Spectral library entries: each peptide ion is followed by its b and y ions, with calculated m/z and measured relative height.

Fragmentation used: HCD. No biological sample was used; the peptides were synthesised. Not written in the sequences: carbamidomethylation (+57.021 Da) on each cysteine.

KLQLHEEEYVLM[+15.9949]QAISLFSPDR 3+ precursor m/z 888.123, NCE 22
175.119,8 y1
387.199,40 y3
474.231,72 y4
567.301,3 y10++
585.793,9 b9++
621.299,63 y5
635.327,32 b10++
640.819,13 y11++
691.869,28 b11++
697.361,13 y12++
734.383,28 y6
746.895,4 y13++
765.387,27 b12++
821.415,90 y7
828.427,4 y14++
829.416,40 b13++
864.935,100 b14++
921.477,85 b15++
934.499,63 y8
964.993,25 b16++
1005.536,25 y9
1021.535,20 b17++
1095.069,45 b18++
1133.595,20 y10
1138.585,22 b19++
1170.579,5 b9
1211.091,10 y20++
1269.647,15 b10
1280.630,15 y11
1382.731,9 b11
1393.714,4 y12

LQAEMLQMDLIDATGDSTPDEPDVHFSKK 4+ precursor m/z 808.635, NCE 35
147.113,23 y1
242.150,73 b2
275.208,6 y2
313.187,24 b3
362.240,18 y3
442.230,33 b4
479.261,7 y8++
509.308,32 y4
573.270,53 b5
601.296,14 y10++
646.367,44 y5
649.297,5 y18+++
649.822,72 y11++
686.354,38 b6
700.346,14 y12++
743.862,12 y13++
745.436,35 y6
801.376,7 y14++
814.413,32 b7
829.886,20 y15++
880.410,22 y16++
915.929,11 y17++
957.515,72 y8
973.442,25 y18++
1029.984,8 y19++
1060.480,40 b9
1086.558,23 y9
1173.564,10 b10
1201.585,17 y10
1298.638,100 y11
1486.717,8 y13

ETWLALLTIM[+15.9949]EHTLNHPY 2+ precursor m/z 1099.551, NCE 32
231.098,24 b2
279.134,98 y2
416.193,19 y3
417.177,100 b3
530.261,60 b4
601.298,81 b5
714.382,51 b6
744.367,33 y6
834.924,15 y14++
834.937,15 b14++
881.426,28 y7
1010.469,25 y8
1157.504,38 y9
1270.589,37 y10
1371.636,80 y11
1484.720,55 y12
1597.804,39 y13
1668.841,31 y14
1668.867,31 b14

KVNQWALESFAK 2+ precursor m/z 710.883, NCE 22
147.113,75 y1
218.150,65 y2
228.171,54 b2
342.214,18 b3
365.218,26 y3
452.250,100 y4
470.272,16 b4
485.261,5 b8++
528.777,9 b9++
540.280,5 y9++
581.293,35 y5
597.301,17 y10++
637.830,13 b11++
646.835,18 y11++
656.352,32 b5
694.377,50 y6
727.389,28 b6
765.414,77 y7
840.473,22 b7
951.493,57 y8
969.515,47 b8
1193.595,92 y10
1203.616,20 b10
1274.653,49 b11
1292.663,74 y11

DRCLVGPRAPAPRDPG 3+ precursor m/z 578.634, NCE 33
173.092,100 y2
272.135,7 b2
288.119,8 y3
351.174,6 b6++
355.185,4 y7++
432.166,4 b3
444.220,4 y4
477.751,23 b8++
545.250,11 b4
545.791,25 y11++
595.325,12 y12++
597.314,24 b11++
612.310,9 y6
644.318,9 b5
645.840,6 b12++
651.867,10 y13++
701.340,6 b6
709.363,32 y7
731.883,23 y14++
780.400,17 y8
781.404,10 b14++

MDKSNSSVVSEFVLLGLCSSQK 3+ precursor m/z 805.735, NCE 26
147.113,7 y1
275.171,3 y2
362.203,3 y3
446.731,3 y8++
449.235,10 y4
552.808,3 y10++
582.764,7 b11++
609.266,15 y5
656.298,12 b12++
705.832,12 b13++
722.350,16 y6
762.374,6 b14++
779.372,100 y7
849.377,3 b8
892.456,37 y8
903.969,2 b17++
948.445,6 b9
1005.540,23 y9
1104.608,9 y10
1164.520,5 b11
1251.677,5 y11
1311.589,8 b12
1410.657,6 b13
1467.751,3 y13

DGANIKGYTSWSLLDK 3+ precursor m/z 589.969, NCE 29
147.113,17 y1
173.056,42 b2
244.093,18 b3
262.140,27 y2
358.136,13 b4
375.224,24 y3
381.213,10 y6++
424.729,5 y7++
460.727,3 b9++
471.220,13 b5
475.253,2 y8++
488.308,24 y4
504.243,1 b10++
575.340,100 y5
599.315,3 b6
649.343,24 y11++
656.336,9 b7
705.885,10 y12++
761.419,60 y6
762.906,26 y13++
798.425,24 y14++
811.396,2 b15++
819.400,24 b8
826.936,4 y15++
848.451,46 y7
920.447,14 b9
949.499,14 y8
1007.479,10 b10
1112.562,3 y9
1169.584,12 y10
1297.679,3 y11

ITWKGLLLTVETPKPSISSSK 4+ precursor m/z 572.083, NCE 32
147.113,10 y1
215.139,46 b2
234.145,7 y2
321.177,4 y3
350.213,2 b6++
353.193,7 y7++
406.755,5 b7++
408.209,8 y4
417.240,4 y8++
420.566,2 y12+++
454.249,1 y13+++
465.766,20 y9++
513.821,8 b9++
516.290,31 y10++
521.293,3 y5
567.333,3 y16+++
580.812,38 y11++
586.335,8 b5
586.340,8 y17+++
608.325,3 y6
629.038,12 y18+++
630.346,43 y12++
680.870,100 y13++
691.065,13 y19+++
699.419,30 b6
705.378,40 y7
724.747,31 y20+++
737.412,33 y14++
793.954,7 y15++
812.503,44 b7
833.473,3 y8
850.496,3 y16++
879.006,19 y17++
925.587,7 b8
930.525,22 y9
943.054,9 y18++
1026.635,3 b9
1031.573,7 y10
1160.616,5 y11

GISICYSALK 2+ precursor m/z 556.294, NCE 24
147.113,8 y1
171.113,44 b2
258.145,28 b3
260.197,4 y2
331.234,5 y3
371.184,9 y6++
371.229,3 b4
418.266,9 y4
427.726,12 y7++
471.242,40 y8++
527.784,2 y9++
531.260,1 b5
581.329,20 y5
694.323,1 b6
741.360,90 y6
781.355,1 b7
852.392,1 b8
854.444,23 y7
941.476,100 y8
965.476,1 b9

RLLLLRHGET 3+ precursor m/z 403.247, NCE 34
120.066,41 y1
192.142,1 b3++
249.108,1 y2
270.192,21 b2
383.277,100 b3
443.188,4 y4
451.806,18 b7++
480.317,42 b8++
496.361,23 b4
544.838,30 b9++
599.290,8 y5
609.445,12 b5
712.374,8 y6
765.546,6 b6
825.458,2 y7
938.542,1 y8

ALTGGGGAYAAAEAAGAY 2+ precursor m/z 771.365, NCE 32
182.081,100 y1
185.128,33 b2
253.118,32 y2
286.176,18 b3
310.140,13 y3
381.177,13 y4
457.241,6 b6
514.262,7 b7
585.299,16 b8
748.362,21 b9
819.400,22 b10
890.437,41 b11
961.474,29 b12
1090.516,22 b13
1161.553,6 b14

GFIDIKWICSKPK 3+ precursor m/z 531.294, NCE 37
147.113,17 y1
205.097,48 b2
244.166,86 y2
310.165,3 y5++
318.181,4 b3
372.261,9 y3
433.208,8 b4
459.293,16 y4
459.747,5 y7++
523.794,57 y8++
546.292,2 b5
580.336,37 y9++
619.323,58 y5
637.850,42 y10++
694.392,26 y11++
732.407,60 y6
860.466,5 b7
918.487,100 y7
1046.582,19 y8
1159.666,3 y9